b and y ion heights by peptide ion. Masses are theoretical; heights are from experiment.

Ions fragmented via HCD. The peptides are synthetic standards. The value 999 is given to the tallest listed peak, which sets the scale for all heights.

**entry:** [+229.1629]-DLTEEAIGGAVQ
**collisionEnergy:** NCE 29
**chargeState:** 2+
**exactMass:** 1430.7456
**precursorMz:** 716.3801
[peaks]
m/z = 147.076; h = 999; annotation = y1
m/z = 246.145; h = 366; annotation = y2
m/z = 345.197; h = 466; annotation = b1
m/z = 458.281; h = 300; annotation = b2
m/z = 559.329; h = 300; annotation = b3
m/z = 688.371; h = 882; annotation = b4
m/z = 817.414; h = 416; annotation = b5
m/z = 888.451; h = 599; annotation = b6
m/z = 1001.535; h = 283; annotation = b7
m/z = 1058.557; h = 117; annotation = b8
m/z = 1115.578; h = 117; annotation = b9
m/z = 1186.615; h = 283; annotation = b10
m/z = 1285.684; h = 166; annotation = b11

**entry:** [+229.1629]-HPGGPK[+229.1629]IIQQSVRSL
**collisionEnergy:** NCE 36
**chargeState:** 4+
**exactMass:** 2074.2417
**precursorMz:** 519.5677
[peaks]
m/z = 110.071; h = 30; annotation = immonium H
m/z = 132.102; h = 20; annotation = y1
m/z = 184.118; h = 20; annotation = b1++
m/z = 232.645; h = 20; annotation = b2++
m/z = 261.155; h = 120; annotation = b3++
m/z = 289.666; h = 120; annotation = b4++
m/z = 338.192; h = 20; annotation = b5++
m/z = 344.883; h = 999; annotation = b6+++
m/z = 367.229; h = 779; annotation = b1
m/z = 375.235; h = 50; annotation = y3
m/z = 382.578; h = 529; annotation = b7+++
m/z = 420.273; h = 60; annotation = b8+++
m/z = 462.959; h = 40; annotation = b9+++
m/z = 474.303; h = 70; annotation = y4
m/z = 505.645; h = 10; annotation = b10+++
m/z = 516.821; h = 230; annotation = b6++
m/z = 521.303; h = 40; annotation = b3
m/z = 522.314; h = 20; annotation = y9++
m/z = 561.336; h = 240; annotation = y5
m/z = 570.347; h = 50; annotation = y14+++
m/z = 573.363; h = 210; annotation = b7++
m/z = 578.325; h = 100; annotation = b4
m/z = 629.905; h = 120; annotation = b8++
m/z = 689.394; h = 280; annotation = y6
m/z = 693.935; h = 50; annotation = b9++
m/z = 700.943; h = 30; annotation = y10++
m/z = 749.469; h = 30; annotation = y11++
m/z = 777.980; h = 40; annotation = y12++
m/z = 806.491; h = 30; annotation = y13++
m/z = 817.453; h = 320; annotation = y7
m/z = 930.537; h = 80; annotation = y8
m/z = 1043.621; h = 10; annotation = y9

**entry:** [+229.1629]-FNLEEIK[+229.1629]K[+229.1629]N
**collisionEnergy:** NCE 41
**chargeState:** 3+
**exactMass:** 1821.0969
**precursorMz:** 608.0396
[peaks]
m/z = 377.239; h = 439; annotation = b1
m/z = 424.292; h = 146; annotation = y3++
m/z = 480.834; h = 244; annotation = y4++
m/z = 490.319; h = 366; annotation = y2
m/z = 491.282; h = 755; annotation = b2
m/z = 545.355; h = 195; annotation = y5++
m/z = 604.366; h = 366; annotation = b3
m/z = 609.877; h = 171; annotation = y6++
m/z = 666.419; h = 195; annotation = y7++
m/z = 666.900; h = 317; annotation = b7++
m/z = 723.440; h = 268; annotation = y8++
m/z = 733.408; h = 634; annotation = b4
m/z = 847.577; h = 219; annotation = y3
m/z = 862.451; h = 999; annotation = b5
m/z = 975.535; h = 512; annotation = b6

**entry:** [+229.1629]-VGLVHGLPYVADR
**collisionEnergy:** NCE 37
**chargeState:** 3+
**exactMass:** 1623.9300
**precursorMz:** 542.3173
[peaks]
m/z = 175.119; h = 300; annotation = y1
m/z = 329.239; h = 30; annotation = b1
m/z = 360.687; h = 100; annotation = y6++
m/z = 361.183; h = 100; annotation = y3
m/z = 368.239; h = 669; annotation = b5++
m/z = 386.260; h = 90; annotation = b2
m/z = 396.750; h = 879; annotation = b6++
m/z = 453.292; h = 80; annotation = b7++
m/z = 460.251; h = 120; annotation = y4
m/z = 499.344; h = 460; annotation = b3
m/z = 514.270; h = 50; annotation = y9++
m/z = 583.350; h = 10; annotation = b9++
m/z = 598.413; h = 899; annotation = b4
m/z = 623.315; h = 160; annotation = y5
m/z = 720.367; h = 999; annotation = y6
m/z = 735.471; h = 50; annotation = b5
m/z = 792.493; h = 100; annotation = b6
m/z = 833.452; h = 80; annotation = y7
m/z = 890.473; h = 310; annotation = y8
m/z = 905.577; h = 40; annotation = b7
m/z = 1027.532; h = 40; annotation = y9